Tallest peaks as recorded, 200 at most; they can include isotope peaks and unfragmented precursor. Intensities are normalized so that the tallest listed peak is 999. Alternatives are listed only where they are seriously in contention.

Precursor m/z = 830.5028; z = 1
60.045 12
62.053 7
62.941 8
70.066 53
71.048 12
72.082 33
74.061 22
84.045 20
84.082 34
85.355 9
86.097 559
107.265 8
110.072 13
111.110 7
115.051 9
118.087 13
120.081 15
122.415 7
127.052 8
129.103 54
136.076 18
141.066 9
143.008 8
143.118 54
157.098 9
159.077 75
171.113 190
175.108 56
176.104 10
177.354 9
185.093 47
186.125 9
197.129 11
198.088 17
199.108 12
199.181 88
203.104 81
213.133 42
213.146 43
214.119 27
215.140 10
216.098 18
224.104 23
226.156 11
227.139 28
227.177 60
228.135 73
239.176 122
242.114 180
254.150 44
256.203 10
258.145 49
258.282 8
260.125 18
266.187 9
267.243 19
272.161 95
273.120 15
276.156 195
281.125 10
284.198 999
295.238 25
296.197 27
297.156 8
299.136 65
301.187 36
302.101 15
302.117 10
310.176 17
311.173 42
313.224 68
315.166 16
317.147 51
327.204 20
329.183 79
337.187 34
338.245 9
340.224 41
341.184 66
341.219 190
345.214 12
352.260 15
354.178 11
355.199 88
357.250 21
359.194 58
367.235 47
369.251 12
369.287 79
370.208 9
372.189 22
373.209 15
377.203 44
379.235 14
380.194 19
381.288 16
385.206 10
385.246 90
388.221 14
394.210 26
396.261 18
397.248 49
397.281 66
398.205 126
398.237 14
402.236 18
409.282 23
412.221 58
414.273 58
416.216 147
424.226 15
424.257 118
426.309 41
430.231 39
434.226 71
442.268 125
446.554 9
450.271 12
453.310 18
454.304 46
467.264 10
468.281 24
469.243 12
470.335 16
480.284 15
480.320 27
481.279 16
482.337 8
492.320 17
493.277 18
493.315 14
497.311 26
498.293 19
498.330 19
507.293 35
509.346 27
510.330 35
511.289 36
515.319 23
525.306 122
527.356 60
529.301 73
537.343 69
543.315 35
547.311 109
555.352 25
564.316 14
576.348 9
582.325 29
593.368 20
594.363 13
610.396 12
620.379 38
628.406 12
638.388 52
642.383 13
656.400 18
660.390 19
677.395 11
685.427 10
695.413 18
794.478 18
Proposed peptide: GLLIGTTGV
Estimated confidence: 0.98
Other possibilities: n/a
Mods: none
Formula: C37H67N9O12
Error: +5.5 ppm
Intensity explained: 55%
From protein: Suppressor of cytokine signaling 6 (SOCS6, O14544)
Residues: 287-295
Protein's organism: Homo sapiens
Observed mass: 829.496 Da
Stretches of unproven order: G1-L2
Peak labels:
mz,ion
284.198,b3
86.097,immonium L/I
276.156,y3
171.113,b2
242.114,internal GTT-H2O
416.216,y5-H2O
547.311,y6
272.161,internal IGT
385.246,internal LIGT
199.181,internal LL-CO
203.104,internal TT
369.287,a4
159.077,internal GT
529.301,y6-H2O
434.226,y5
537.343,b6-H2O
397.281,b4
227.177,internal LL
527.356,a6
359.194,y4-H2O
175.108,y2
143.118,a2
638.388,b7-H2O
317.147,internal GTTG
258.145,y3-H2O
185.093,internal TT-H2O
454.304,b5
254.150,internal IGT-H2O
377.203,y4
426.309,a5
72.082,immonium V
555.352,b6
74.061,immonium T
660.390,y7
695.413,b8-H2O
260.125,internal GTT
656.400,b7
373.209,internal IGTT
118.087,y1
642.383,y7-H2O
628.406,a7
256.203,a3
141.066,internal GT-H2O
157.098,y2-H2O

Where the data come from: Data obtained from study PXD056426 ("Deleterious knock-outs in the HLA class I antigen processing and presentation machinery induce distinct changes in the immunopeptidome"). Species: Homo sapiens. The sample: strain: HAP1; material: cultured cells; extract: HLA class I immunopeptides (W6/32 immunoprecipitation). The workflow contained no protease digestion step. Fragmentation was carried out by HCD, with Q Exactive HF as the instrument.